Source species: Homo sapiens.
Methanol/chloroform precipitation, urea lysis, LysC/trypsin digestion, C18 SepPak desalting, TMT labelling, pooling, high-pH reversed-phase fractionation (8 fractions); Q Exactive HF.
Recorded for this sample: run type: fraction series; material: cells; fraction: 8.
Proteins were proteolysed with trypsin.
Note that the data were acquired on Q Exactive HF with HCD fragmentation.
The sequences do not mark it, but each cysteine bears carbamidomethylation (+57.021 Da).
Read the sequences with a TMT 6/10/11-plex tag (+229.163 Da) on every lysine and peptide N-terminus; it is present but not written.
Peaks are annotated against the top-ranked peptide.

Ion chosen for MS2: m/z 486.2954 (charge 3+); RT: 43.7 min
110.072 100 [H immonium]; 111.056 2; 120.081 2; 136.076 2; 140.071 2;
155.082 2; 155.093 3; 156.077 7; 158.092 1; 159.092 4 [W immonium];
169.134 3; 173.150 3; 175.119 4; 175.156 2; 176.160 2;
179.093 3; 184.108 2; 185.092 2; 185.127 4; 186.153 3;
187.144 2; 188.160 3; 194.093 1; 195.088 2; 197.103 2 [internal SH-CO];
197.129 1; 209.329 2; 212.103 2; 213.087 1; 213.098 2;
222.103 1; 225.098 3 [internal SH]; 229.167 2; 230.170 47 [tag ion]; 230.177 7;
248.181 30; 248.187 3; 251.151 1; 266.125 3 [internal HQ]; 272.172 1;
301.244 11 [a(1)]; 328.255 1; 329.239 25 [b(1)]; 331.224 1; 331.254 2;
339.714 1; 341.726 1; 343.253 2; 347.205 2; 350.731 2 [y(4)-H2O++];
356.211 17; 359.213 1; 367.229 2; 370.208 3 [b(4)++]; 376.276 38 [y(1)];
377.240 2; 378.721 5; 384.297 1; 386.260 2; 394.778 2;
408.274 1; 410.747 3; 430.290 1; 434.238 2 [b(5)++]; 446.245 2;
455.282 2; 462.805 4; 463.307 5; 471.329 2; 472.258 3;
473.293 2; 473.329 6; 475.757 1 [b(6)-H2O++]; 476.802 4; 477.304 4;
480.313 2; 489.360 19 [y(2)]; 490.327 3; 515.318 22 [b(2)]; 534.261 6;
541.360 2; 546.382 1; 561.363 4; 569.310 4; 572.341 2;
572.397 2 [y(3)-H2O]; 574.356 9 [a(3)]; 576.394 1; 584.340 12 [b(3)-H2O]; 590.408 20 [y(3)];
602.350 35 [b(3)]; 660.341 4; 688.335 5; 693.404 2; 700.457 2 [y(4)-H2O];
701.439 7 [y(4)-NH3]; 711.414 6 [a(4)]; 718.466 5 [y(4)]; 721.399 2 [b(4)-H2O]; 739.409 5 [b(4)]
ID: VWSHQTLK
Reliability: very high, 99%
Modifications: only the fixed ones; Elemental formula: C62[13C]8H111N15[15N]2O16; Monoisotopic mass: 1455.8604 Da; Precursor mass error: +2.7 ppm; Backbone bonds with an ion: 7 of 7; Species: Homo sapiens; Observed mass: 1455.864 Da